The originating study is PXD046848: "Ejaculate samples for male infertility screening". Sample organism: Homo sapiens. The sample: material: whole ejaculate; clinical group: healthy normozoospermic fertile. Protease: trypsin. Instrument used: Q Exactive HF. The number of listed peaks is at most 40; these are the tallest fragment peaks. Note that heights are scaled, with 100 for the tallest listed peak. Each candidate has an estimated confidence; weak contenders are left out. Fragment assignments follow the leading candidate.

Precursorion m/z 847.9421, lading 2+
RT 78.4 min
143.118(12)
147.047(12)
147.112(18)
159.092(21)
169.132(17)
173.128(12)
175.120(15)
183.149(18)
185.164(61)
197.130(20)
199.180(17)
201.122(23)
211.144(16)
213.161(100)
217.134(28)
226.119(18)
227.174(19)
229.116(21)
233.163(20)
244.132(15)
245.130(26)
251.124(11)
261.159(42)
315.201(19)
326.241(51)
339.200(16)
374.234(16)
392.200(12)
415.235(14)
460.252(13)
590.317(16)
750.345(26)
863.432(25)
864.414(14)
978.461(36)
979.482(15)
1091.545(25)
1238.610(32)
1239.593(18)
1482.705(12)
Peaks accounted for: 213.16 b2; 185.16 a2; 326.24 b3; 261.16 y2; 978.46 y8; 1238.61 y10; 245.13 int. LM; 750.35 y6; 1091.55 y9; 863.43 y7; 227.17 int. LL; 147.11 y1; 199.18 int. LL-CO; 590.32 y5; 374.23 y3; 244.13 y2-NH3; 392.20 int. LMF
Candidate sequences:
1. VLLMFLDIC(+57.02)SELNK (firm)
Modified residues: carbamidomethylation on C9 | Molecular formula: C76H127N17O22S2 | Theoretical neutral mass: 1693.8783 Da | Explained intensity: 58% | Cleavages seen: 11 of 13 | Precursor neutral mass: 1693.870 Da | Order taken from the database: V1-L2, S10-E11